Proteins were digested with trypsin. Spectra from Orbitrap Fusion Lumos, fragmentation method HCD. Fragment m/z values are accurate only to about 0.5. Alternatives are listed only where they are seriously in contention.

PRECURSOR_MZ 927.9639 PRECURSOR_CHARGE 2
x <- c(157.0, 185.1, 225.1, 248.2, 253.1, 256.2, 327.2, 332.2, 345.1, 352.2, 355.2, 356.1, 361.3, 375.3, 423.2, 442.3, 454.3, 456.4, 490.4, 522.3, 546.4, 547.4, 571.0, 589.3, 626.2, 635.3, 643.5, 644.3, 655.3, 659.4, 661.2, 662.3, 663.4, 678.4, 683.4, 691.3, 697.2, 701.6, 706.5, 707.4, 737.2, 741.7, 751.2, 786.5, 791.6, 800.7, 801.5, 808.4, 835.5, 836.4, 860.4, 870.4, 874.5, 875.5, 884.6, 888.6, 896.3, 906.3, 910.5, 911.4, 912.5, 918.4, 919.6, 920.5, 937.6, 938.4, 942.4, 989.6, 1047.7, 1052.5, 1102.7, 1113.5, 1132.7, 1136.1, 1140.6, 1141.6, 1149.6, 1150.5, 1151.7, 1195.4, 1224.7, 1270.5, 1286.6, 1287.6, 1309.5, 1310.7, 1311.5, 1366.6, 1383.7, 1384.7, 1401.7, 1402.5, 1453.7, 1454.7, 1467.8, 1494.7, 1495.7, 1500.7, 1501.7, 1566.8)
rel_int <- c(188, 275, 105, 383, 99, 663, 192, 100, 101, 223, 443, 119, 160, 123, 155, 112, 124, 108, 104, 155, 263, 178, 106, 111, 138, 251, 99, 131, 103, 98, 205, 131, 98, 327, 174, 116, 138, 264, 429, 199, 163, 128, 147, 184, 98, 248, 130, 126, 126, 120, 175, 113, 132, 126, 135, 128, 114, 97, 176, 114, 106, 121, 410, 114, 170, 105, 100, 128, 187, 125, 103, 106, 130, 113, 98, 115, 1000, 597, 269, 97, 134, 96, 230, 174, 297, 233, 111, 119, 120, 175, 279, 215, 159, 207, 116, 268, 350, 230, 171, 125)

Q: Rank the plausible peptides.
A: ALAVVDHPDEFDGQLTK, probability 99%

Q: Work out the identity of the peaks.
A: 1149.6 -> y10 | 256.2 -> b3 | 1150.5 -> y10 M+1 | 355.2 -> b4 | 706.5 -> b7 | 248.2 -> y2 | 678.4 -> a7 | 1401.7 -> y12 | 185.1 -> b2 | 1494.7 -> b14 | 701.6 -> y12++ | 546.4 -> y5 | 1500.7 -> y13 | 1286.6 -> y11 | 1402.5 -> y12 M+1 | 707.4 -> b7 M+1 | 327.2 -> a4 | 1287.6 -> y11 M+1 | 1501.7 -> y13 M+1 | 937.6 -> y8 | 361.3 -> y3 | 644.3 -> y6-NH3 or y11++ | 808.4 -> y7 | 1052.5 -> y9 | 454.3 -> b5 | 918.4 -> b9 | 1383.7 -> y12-H2O | 356.1 -> b4 M+1 | 1366.6 -> b13 | 938.4 -> y8 M+1

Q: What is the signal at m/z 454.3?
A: m/z 454.3 is b5: the first 5 residues (ALAVV), charge 1+.

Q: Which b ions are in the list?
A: b2, b3, b4, b5, b7, b9, b13 and b14.

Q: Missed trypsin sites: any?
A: No, none.

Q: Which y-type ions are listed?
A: y2, y3, y5, y7, y8, y9, y10, y11, y12 and y13.